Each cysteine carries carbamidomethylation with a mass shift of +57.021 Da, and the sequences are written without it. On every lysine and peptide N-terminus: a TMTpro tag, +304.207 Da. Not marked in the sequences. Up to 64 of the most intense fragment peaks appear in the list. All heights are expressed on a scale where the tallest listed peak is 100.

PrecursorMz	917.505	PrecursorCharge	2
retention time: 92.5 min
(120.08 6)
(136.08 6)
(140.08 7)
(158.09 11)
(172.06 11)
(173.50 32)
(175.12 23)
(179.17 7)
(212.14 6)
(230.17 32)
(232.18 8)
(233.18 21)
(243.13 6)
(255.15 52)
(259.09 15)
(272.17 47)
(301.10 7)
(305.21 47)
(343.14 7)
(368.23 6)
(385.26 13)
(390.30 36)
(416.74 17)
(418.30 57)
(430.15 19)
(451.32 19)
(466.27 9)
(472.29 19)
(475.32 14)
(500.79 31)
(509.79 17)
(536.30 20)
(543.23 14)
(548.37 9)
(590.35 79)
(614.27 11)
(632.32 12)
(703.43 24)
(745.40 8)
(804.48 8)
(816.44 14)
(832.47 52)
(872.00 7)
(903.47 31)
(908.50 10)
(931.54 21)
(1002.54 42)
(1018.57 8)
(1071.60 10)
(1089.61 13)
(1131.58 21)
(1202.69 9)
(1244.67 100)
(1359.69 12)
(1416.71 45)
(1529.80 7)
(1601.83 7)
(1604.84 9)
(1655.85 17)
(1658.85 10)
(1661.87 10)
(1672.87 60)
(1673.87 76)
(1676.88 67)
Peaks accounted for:
y1	175.12
y2	272.17
y3	385.26
y4	472.29
y5	632.32
y6	745.40
y7	816.44
y8	903.47
y9	1002.54
y10	1131.58
y11	1244.67
y12	1359.69
y13	1416.71
b1	418.30
b2	475.32
b3	590.35
b4	703.43
b5	832.47
b6	931.54
b7	1018.57
b8	1089.61
b9	1202.69
y1-NH3	158.09
y2-NH3	255.15
y3-NH3	368.23
b8-H2O	1071.60
a1	390.30
a5	804.48
prec-H2O^2	908.50
int. LE	243.13
cleaved tag	305.21
Leading candidate: LGDLEVSALCSLPR [99%]
Chemical formula: C73[13C]7H137N19[15N]2O25S
Explained intensity: 59%
Bond coverage: 13 of 13
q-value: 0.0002
From protein: P-type phospholipid transporter (Abca1, A0A8I5ZLK5)
Measured neutral mass: 1832.995 Da
Order not shown by the fragments: none

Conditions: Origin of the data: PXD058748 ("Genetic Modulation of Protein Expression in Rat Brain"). Organism of origin: Rattus norvegicus. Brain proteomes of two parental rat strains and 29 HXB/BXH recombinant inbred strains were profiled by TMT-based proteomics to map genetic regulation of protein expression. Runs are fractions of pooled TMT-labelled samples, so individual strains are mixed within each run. Conditions of this sample: material: whole brain. The digestion used trypsin. The spectra come from Orbitrap Fusion, and fragmentation was by HCD.